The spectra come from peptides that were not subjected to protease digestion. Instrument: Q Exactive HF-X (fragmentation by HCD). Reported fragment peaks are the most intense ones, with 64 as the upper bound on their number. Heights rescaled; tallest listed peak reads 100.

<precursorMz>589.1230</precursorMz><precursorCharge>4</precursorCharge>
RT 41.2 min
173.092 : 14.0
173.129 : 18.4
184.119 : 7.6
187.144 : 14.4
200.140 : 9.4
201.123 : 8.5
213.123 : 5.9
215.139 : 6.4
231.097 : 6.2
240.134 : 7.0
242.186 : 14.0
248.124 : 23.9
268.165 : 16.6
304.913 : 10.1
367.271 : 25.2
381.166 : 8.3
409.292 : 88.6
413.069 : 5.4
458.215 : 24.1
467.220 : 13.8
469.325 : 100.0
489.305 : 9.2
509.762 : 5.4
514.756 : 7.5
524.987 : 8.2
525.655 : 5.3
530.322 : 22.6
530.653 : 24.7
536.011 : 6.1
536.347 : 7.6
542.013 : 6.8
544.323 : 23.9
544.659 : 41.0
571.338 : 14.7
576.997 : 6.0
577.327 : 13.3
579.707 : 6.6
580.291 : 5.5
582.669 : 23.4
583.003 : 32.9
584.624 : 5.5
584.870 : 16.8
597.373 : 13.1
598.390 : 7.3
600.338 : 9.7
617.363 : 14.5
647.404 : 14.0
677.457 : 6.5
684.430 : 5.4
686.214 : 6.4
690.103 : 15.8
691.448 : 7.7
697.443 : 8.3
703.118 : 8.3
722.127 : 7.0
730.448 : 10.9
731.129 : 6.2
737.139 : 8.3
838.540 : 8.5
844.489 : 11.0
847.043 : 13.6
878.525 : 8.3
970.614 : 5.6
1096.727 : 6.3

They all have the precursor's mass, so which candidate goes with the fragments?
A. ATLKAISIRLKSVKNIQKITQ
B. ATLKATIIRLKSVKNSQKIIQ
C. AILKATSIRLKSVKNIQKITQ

A, sequence ATLKAISIRLKSVKNIQKITQ.

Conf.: near certain, 99%
Ion assignments: {"173.092": "b2", "231.097": "y2-NH3", "248.124": "y2", "268.165": "b3-H2O", "489.305": "y4", "542.013": "b15+++", "571.338": "y10-NH3++", "579.707": "b16+++", "584.624": "precursor-H2O++++", "584.870": "precursor-NH3++++", "598.390": "b6", "600.338": "y5-NH3", "617.363": "y5", "647.404": "y17+++", "690.103": "y18+++", "691.448": "b13++", "730.448": "y6", "844.489": "y7"}